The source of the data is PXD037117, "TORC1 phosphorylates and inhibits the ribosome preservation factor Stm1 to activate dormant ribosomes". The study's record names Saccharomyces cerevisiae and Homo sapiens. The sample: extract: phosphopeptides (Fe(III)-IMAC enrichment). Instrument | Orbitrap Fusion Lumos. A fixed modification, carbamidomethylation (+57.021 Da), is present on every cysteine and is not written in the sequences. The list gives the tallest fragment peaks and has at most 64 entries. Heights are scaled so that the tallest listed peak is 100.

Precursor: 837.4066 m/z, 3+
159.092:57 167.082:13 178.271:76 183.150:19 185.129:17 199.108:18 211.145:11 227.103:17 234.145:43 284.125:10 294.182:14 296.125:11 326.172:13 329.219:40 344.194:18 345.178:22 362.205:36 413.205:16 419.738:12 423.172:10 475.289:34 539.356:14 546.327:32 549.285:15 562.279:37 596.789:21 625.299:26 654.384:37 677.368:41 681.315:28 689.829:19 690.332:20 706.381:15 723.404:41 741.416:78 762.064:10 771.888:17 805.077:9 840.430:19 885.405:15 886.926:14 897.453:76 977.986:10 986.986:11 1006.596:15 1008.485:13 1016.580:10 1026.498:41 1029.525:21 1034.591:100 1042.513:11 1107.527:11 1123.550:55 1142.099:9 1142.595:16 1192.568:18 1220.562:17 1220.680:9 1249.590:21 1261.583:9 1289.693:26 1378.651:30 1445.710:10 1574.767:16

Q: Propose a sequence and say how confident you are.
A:
#1 KVTPIDSPPVWS(ph)PEGYMALQSK, almost certain

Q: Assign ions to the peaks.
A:
- y2, 234.145
- y3, 362.205
- y4, 475.289
- y5, 546.327
- y6, 677.368
- y7, 840.430
- y8, 897.453
- y9, 1026.498
- y10, 1123.550
- y10²⁺, 562.279
- y15²⁺, 885.405
- b3, 329.219
- b5, 539.356
- b6, 654.384
- b7, 741.416
- b8²⁺, 419.738
- b10, 1034.591
- b11, 1220.680
- y3-H2O, 344.194
- y3-NH3, 345.178
- y9-H2O, 1008.485
- y11-H3PO4, 1192.568
- y11-H3PO4²⁺, 596.789
- y12-H3PO4, 1378.651
- y12-H3PO4²⁺, 689.829
- y14-H3PO4, 1574.767
- y19-H3PO4²⁺, 1042.513
- b2-NH3, 211.145
- b7-H2O, 723.404
- b10-H2O, 1016.580
- b12-H3PO4, 1289.693
- a10, 1006.596
- internal AL, 185.129
- internal TP, 199.108
- internal PE, 227.103
- internal PEG, 284.125
- internal PPV, 294.182
- internal PID, 326.172
- internal PIDS, 413.205
- internal GYMA, 423.172
- W immonium, 159.092
- y12-H3PO4²⁺ iso1, 690.332

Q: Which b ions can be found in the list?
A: b3, b5, b6, b7, b8, b10 and b11.

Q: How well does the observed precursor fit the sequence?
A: Error +0.6 ppm vs. calculated m/z 837.4061.